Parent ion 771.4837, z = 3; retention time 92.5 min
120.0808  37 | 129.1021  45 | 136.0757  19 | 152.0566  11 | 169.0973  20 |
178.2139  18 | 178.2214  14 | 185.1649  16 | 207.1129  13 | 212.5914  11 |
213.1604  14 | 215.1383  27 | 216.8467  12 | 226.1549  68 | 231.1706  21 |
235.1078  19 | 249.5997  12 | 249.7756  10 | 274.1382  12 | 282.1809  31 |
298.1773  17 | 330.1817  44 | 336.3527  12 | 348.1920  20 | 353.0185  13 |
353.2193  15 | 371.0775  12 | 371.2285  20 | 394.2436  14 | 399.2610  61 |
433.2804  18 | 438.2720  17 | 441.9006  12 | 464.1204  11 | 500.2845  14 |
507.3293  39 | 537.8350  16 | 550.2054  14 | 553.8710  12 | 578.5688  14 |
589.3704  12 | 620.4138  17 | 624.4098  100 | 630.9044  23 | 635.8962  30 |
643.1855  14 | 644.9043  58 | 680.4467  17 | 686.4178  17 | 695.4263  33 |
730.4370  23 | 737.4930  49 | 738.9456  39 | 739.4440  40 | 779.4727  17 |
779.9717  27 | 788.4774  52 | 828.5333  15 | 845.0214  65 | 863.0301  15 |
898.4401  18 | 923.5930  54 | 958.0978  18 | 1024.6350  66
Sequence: FSLIKKGKATTITSVLPKPALV - 0.99
Chemical formula: C109H190N26O28 | Mass error: +2.2 ppm | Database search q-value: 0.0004 | Protein's organism: Homo sapiens | Order taken from the database: F1-S2, I4-K5, K6-T10, T11-I12, P17-K18, P19-A20, L21-V22
Peak identities: immonium F at 120.0808, int. PA at 169.0973, a(2) at 207.1129, y(2)-H2O at 213.1604, int. TI at 215.1383, int. PK at 226.1549, y(2) at 231.1706, b(2) at 235.1078, int. ATT at 274.1382, int. PAL at 282.1809, b(3)-H2O at 330.1817, b(3) at 348.1920, int. PKPA at 394.2436, y(4) at 399.2610, int. PKPAL at 507.3293, b(10) 2+ at 537.8350, b(5) at 589.3704, y(6) at 624.4098, b(12)-H2O 2+ at 635.8962, b(12) 2+ at 644.9043, b(13)-H2O 2+ at 686.4178, b(13) 2+ at 695.4263, b(14)-NH3 2+ at 730.4370, y(7) at 737.4930, b(14) 2+ at 738.9456, b(14) 2+ isotope at 739.4440, b(15)-H2O 2+ at 779.4727, b(15)-NH3 2+ at 779.9717, b(15) 2+ at 788.4774, b(16) 2+ at 845.0214, y(9) at 923.5930, y(10) at 1024.6350

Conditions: This one is from Homo sapiens. Experimental condition: extract: HLA-I bound peptides (immunoprecipitation). Enzyme field: none; sample not digested. The peptide ions were fragmented by HCD; the mass spectrometer was Orbitrap Fusion Lumos.